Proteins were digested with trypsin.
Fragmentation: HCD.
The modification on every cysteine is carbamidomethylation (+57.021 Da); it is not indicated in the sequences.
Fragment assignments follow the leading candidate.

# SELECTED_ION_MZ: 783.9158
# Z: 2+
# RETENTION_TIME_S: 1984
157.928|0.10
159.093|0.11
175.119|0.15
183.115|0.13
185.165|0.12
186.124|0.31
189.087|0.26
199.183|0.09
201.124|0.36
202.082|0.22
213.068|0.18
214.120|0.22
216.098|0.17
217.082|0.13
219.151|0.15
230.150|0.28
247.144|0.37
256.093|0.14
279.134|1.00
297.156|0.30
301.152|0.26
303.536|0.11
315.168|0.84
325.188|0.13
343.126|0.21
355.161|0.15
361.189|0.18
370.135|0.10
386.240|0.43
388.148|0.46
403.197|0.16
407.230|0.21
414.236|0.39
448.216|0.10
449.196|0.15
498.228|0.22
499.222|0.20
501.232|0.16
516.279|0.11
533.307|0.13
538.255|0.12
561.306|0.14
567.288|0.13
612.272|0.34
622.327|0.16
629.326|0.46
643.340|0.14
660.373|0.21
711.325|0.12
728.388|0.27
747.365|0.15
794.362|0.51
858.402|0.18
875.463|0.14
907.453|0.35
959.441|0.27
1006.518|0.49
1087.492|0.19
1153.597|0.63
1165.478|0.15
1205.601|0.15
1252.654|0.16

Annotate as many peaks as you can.
y(2)+ +PY = 279.134; y(3)+ +K = 407.230; y(5)+ +NT = 622.327; y(7)+ +GD = 794.362; y(8)+ +I = 907.453; y(9)+ +V = 1006.518; y(10)+ +F = 1153.597; y(11)+ +V = 1252.654; b(2)+ +LS = 201.124; b(3)+ +N = 315.168; b(4)+ +V = 414.236; b(5)+ +F = 561.306; b(6)+ +V = 660.373; b(2)-H2O+ = 183.115; b(3)-H2O+ = 297.156; b(6)-NH3+ = 643.340; a(4)+ = 386.240; a(5)+ = 533.307; NV-CO internal = 186.124; SN internal = 202.082; NV internal = 214.120; NT internal = 216.098; VF-CO internal = 219.151; TK internal = 230.150; VF internal = 247.144; SNV internal = 301.152; NVF internal = 361.189; GDNT internal = 388.148

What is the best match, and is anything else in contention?
#1 LSNVFVIGDNTKPY | 0.99

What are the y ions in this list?
y2, y3, y5, y7, y8, y9, y10 and y11.

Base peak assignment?
m/z 279.134: y(2)+, the last 2 residues (PY), charge 1+.

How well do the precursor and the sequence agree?
Computed m/z 783.9118, giving +5.2 ppm error.

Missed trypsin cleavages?
None present.